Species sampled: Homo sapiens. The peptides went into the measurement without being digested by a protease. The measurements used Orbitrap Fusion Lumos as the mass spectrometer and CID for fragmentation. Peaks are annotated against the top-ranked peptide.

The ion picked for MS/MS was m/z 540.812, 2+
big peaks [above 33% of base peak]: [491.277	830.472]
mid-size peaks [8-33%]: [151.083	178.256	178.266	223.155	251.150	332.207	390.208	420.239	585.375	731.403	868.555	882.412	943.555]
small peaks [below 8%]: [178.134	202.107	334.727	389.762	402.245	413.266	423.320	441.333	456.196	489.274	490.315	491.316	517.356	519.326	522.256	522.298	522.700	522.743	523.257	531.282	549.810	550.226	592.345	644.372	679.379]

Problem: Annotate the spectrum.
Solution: 402.245 is y3 +VQR, 531.282 is y4 +E, 644.372 is y5 +I, 731.403 is y6 +S, 830.472 is y7 +V, 943.555 is y8 +I, 251.150 is b2 +HI, 679.379 is b6, 332.207 is b3-H2O, 223.155 is a2

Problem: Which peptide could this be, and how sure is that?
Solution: HIVSIEVQR
How sure: 99%
Could also be: none close

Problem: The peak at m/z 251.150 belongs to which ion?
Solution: The signal at m/z 251.150 is annotated b2: the first 2 residues (HI), charge 1+.

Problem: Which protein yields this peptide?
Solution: N-alpha-acetyltransferase 38, NatC auxiliary subunit (NAA38, Q9BRA0), residues 108 to 116.

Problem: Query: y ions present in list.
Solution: y3, y4, y5, y6, y7 and y8.